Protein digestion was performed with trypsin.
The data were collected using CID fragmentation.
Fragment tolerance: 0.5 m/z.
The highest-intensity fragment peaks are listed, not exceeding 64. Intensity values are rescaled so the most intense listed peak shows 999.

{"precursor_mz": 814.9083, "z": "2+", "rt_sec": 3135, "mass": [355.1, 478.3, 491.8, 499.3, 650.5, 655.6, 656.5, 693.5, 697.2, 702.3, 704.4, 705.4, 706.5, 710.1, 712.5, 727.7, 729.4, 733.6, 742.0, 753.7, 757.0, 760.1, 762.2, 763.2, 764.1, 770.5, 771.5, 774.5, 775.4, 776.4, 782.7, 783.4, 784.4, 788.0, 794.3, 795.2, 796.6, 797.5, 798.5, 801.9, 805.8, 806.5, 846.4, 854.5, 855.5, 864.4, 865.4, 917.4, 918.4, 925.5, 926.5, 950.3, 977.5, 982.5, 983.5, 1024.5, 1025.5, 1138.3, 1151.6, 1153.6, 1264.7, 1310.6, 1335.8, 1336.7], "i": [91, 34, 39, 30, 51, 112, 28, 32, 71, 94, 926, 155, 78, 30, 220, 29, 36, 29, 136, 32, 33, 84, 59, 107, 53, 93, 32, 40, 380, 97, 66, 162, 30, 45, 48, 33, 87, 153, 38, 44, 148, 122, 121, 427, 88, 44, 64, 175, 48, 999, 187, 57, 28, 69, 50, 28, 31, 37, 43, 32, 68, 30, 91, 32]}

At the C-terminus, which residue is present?
That is alanine (A).

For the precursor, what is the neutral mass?
1627.802 Da. Working: subtract the proton mass 1.00728 from the m/z, then multiply by 2.

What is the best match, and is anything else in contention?
RDVQNVAAAPELAM(+15.99)GA
Probability: 99%
Close rivals: none

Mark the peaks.
925.5 [b(9)]; 704.4 [y(7)]; 854.5 [b(8)]; 775.4 [y(8)]; 712.5 [b(6)]; 926.5 [b(9) isotope]; 917.4 [y(10)]; 783.4 [b(7)]; 705.4 [y(7) isotope]; 805.8 [prec-H2O++]; 742.0 [b(14)++]; 846.4 [y(9)]; 776.4 [y(8) isotope]; 770.5 [b(15)++]; 1335.8 [b(13)]; 855.5 [b(8) isotope]; 1264.7 [b(12)]; 918.4 [y(10) isotope]; 1151.6 [b(11)]; 478.3 [y(5)]; 1336.7 [b(13) isotope]; 499.3 [b(4)]; 784.4 [b(7) isotope]